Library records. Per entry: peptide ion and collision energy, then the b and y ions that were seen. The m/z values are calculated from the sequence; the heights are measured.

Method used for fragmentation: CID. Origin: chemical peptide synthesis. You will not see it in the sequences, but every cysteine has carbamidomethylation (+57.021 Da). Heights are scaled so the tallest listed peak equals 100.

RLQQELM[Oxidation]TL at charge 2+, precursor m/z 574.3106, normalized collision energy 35
508.763 -- 100.0 = b8^2
915.472 -- 58.1 = b7
768.436 -- 32.3 = b6
233.150 -- 29.0 = y2
380.185 -- 16.1 = y3
458.239 -- 16.1 = b7^2
655.352 -- 12.9 = b5
493.269 -- 9.7 = y4
398.251 -- 6.5 = b3
526.310 -- 6.5 = b4
750.370 -- 6.5 = y6
1016.519 -- 3.2 = b8

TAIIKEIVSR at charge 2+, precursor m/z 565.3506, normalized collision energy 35
731.441 -- 100.0 = y6
603.346 -- 84.0 = y5
479.308 -- 61.0 = y8^2
844.525 -- 61.0 = y7
286.176 -- 40.0 = b3
474.303 -- 25.0 = y4
422.766 -- 16.0 = y7^2
366.224 -- 13.0 = y6^2
399.260 -- 13.0 = b4
656.398 -- 11.0 = b6
361.219 -- 10.0 = y3
514.827 -- 10.0 = y9^2
957.609 -- 10.0 = y8
173.092 -- 8.0 = b2
527.355 -- 8.0 = b5
868.550 -- 8.0 = b8
262.151 -- 7.0 = y2
175.119 -- 6.0 = y1
769.482 -- 6.0 = b7
434.779 -- 3.0 = b8^2
478.295 -- 3.0 = b9^2
955.582 -- 3.0 = b9
302.177 -- 2.0 = y5^2
328.703 -- 1.0 = b6^2
385.245 -- 1.0 = b7^2

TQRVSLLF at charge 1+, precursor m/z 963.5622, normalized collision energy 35
798.483 -- 100.0 = b7
685.399 -- 25.0 = b6
386.215 -- 16.0 = b3
734.456 -- 14.0 = y6
485.283 -- 7.0 = b4
862.515 -- 7.0 = y7
572.315 -- 6.0 = b5
578.355 -- 2.0 = y5

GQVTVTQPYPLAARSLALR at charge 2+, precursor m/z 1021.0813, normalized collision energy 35
1327.784 -- 100.0 = y12
1867.044 -- 78.3 = b18
664.396 -- 73.9 = y12^2
879.007 -- 65.2 = y16^2
928.541 -- 60.9 = y17^2
778.949 -- 47.8 = y14^2
559.356 -- 43.5 = y5
828.483 -- 43.5 = y15^2
728.425 -- 30.4 = y13^2
1067.668 -- 30.4 = y10
857.532 -- 26.1 = y8
1482.806 -- 26.1 = b14
1556.891 -- 21.7 = y14
841.965 -- 17.4 = b16^2
970.616 -- 17.4 = y9
1455.843 -- 17.4 = y13
386.203 -- 13.0 = b4
472.324 -- 13.0 = y4
485.272 -- 13.0 = b5
534.338 -- 13.0 = y10^2
714.378 -- 13.0 = b7
786.494 -- 13.0 = y7
974.494 -- 13.0 = b9
992.571 -- 13.0 = y18^2
1230.732 -- 13.0 = y11
1569.838 -- 13.0 = b15
359.240 -- 8.7 = y3
586.320 -- 8.7 = b6
615.870 -- 8.7 = y11^2
715.457 -- 8.7 = y6
811.431 -- 8.7 = b8
934.025 -- 8.7 = b18^2
1682.922 -- 8.7 = b16
1753.960 -- 8.7 = b17
485.811 -- 4.3 = y9^2
1184.631 -- 4.3 = b11
1655.959 -- 4.3 = y15

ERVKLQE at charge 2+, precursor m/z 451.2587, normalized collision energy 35
386.737 -- 100.0 = y6^2
513.314 -- 17.5 = b4
626.398 -- 17.5 = b5
377.732 -- 15.0 = b6^2
259.153 -- 12.5 = y4^2
276.119 -- 6.2 = y2
286.151 -- 6.2 = b2
385.219 -- 6.2 = b3
389.203 -- 6.2 = y3
616.366 -- 5.0 = y5
754.457 -- 3.8 = b6
148.060 -- 2.5 = y1
313.703 -- 2.5 = b5^2
517.298 -- 2.5 = y4

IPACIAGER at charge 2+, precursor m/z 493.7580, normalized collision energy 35
437.216 -- 100.0 = y8^2
432.220 -- 15.0 = y4
776.372 -- 15.0 = y7
705.335 -- 11.0 = y6
873.425 -- 10.0 = y8
545.304 -- 9.0 = y5
442.212 -- 6.0 = b4
555.296 -- 6.0 = b5
361.183 -- 5.0 = y3
175.119 -- 2.0 = y1
211.144 -- 2.0 = b2
282.181 -- 2.0 = b3
388.690 -- 2.0 = y7^2
626.333 -- 2.0 = b6
812.397 -- 2.0 = b8
353.171 -- 1.0 = y6^2

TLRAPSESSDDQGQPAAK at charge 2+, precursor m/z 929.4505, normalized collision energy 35
1472.661 -- 100.0 = b14
1159.523 -- 90.4 = b11
1044.496 -- 48.9 = b10
386.240 -- 40.4 = y4
814.405 -- 38.3 = y8
699.378 -- 37.2 = y7
755.405 -- 23.4 = b7
1287.581 -- 14.9 = b12
822.385 -- 12.8 = y16^2
1103.496 -- 12.8 = y11
1416.624 -- 10.6 = y14
1344.603 -- 9.6 = b13
820.879 -- 8.5 = b16^2
1640.751 -- 8.5 = b16
371.240 -- 7.4 = b3
856.398 -- 7.4 = b17^2
465.238 -- 6.4 = b9^2
842.437 -- 6.4 = b8
442.277 -- 5.3 = b4
626.362 -- 5.3 = b6
1487.661 -- 5.3 = y15
571.320 -- 4.3 = y6
736.834 -- 4.3 = b14^2
785.361 -- 4.3 = b15^2
1016.464 -- 4.3 = y10
1711.788 -- 4.3 = b17
580.265 -- 2.1 = b11^2
672.805 -- 2.1 = b13^2
744.334 -- 2.1 = y15^2
289.187 -- 1.1 = y3
514.298 -- 1.1 = y5
522.751 -- 1.1 = b10^2
539.330 -- 1.1 = b5
552.252 -- 1.1 = y11^2
1319.571 -- 1.1 = y13

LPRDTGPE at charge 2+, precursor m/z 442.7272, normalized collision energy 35
386.185 -- 100.0 = y7^2
640.341 -- 73.0 = b6
245.113 -- 53.0 = y2
771.363 -- 33.0 = y7
369.201 -- 30.0 = b7^2
583.320 -- 17.0 = b5
674.310 -- 17.0 = y6
482.272 -- 12.0 = b4
302.135 -- 11.0 = y3
403.182 -- 6.0 = y4
367.245 -- 4.0 = b3
211.144 -- 3.0 = b2
518.209 -- 2.0 = y5
737.394 -- 2.0 = b7
320.674 -- 1.0 = b6^2

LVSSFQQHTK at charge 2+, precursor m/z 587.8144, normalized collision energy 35
481.738 -- 100.0 = y8^2
962.469 -- 65.9 = y8
875.437 -- 13.2 = y7
531.272 -- 11.0 = y9^2
641.337 -- 11.0 = y5
788.405 -- 11.0 = y6
927.468 -- 11.0 = b8
213.160 -- 9.9 = b2
513.278 -- 7.7 = y4
1028.516 -- 6.6 = b9
248.160 -- 5.5 = y2
385.219 -- 5.5 = y3
438.222 -- 4.4 = y7^2
464.238 -- 4.4 = b8^2
300.192 -- 3.3 = b3
394.706 -- 3.3 = y6^2
534.292 -- 3.3 = b5
662.351 -- 2.2 = b6
790.409 -- 2.2 = b7
514.762 -- 1.1 = b9^2

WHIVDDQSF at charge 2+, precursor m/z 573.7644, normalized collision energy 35
491.225 -- 100.0 = b8^2
981.442 -- 32.1 = b8
894.410 -- 30.8 = b7
253.118 -- 15.4 = y2
536.298 -- 14.1 = b4
166.086 -- 9.0 = y1
651.325 -- 9.0 = b5
766.352 -- 7.7 = b6
496.204 -- 6.4 = y4
611.231 -- 6.4 = y5
324.146 -- 3.8 = b2
437.230 -- 3.8 = b3
447.709 -- 3.8 = b7^2
823.383 -- 3.8 = y7
381.177 -- 2.6 = y3
710.299 -- 2.6 = y6

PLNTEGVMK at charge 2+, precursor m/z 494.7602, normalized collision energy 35
778.376 -- 100.0 = y7
211.144 -- 18.0 = b2
891.460 -- 18.0 = y8
664.333 -- 16.0 = y6
434.243 -- 10.0 = y4
325.187 -- 9.0 = b3
563.286 -- 7.0 = y5
842.408 -- 6.0 = b8
278.153 -- 5.0 = y2
377.222 -- 5.0 = y3
555.277 -- 4.0 = b5
711.367 -- 4.0 = b7
389.692 -- 3.0 = y7^2
426.235 -- 3.0 = b4
147.113 -- 2.0 = y1
217.625 -- 2.0 = y4^2
446.234 -- 2.0 = y8^2
612.299 -- 2.0 = b6

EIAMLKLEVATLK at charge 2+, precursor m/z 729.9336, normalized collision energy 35
901.572 -- 100.0 = y8
773.477 -- 82.0 = y7
608.870 -- 66.7 = y11^2
1014.656 -- 61.5 = y9
665.412 -- 59.0 = y12^2
660.393 -- 38.5 = y6
686.391 -- 33.3 = b6
1216.733 -- 33.3 = y11
573.352 -- 30.8 = y10^2
531.350 -- 25.6 = y5
558.296 -- 25.6 = b5
799.475 -- 23.1 = b7
445.212 -- 20.5 = b4
928.517 -- 20.5 = b8
1145.696 -- 20.5 = y10
314.171 -- 17.9 = b3
243.134 -- 15.4 = b2
1027.586 -- 15.4 = b9
1312.755 -- 15.4 = b12
260.197 -- 12.8 = y2
361.245 -- 12.8 = y3
600.339 -- 12.8 = b11^2
1199.670 -- 12.8 = b11
432.282 -- 10.3 = y4
549.815 -- 10.3 = b10^2
1098.623 -- 10.3 = b10
451.289 -- 7.7 = y8^2
507.832 -- 7.7 = y9^2
656.881 -- 7.7 = b12^2
343.699 -- 5.1 = b6^2
400.241 -- 5.1 = b7^2
464.762 -- 5.1 = b8^2
514.296 -- 5.1 = b9^2
1329.817 -- 5.1 = y12

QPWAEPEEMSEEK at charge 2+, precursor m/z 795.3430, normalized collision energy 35
978.408 -- 100.0 = y8
1107.451 -- 17.0 = y9
682.787 -- 11.0 = y11^2
1178.488 -- 6.0 = y10
492.230 -- 4.0 = y4
623.271 -- 3.0 = y5
752.313 -- 3.0 = y6
1364.568 -- 3.0 = y11
276.155 -- 1.0 = y2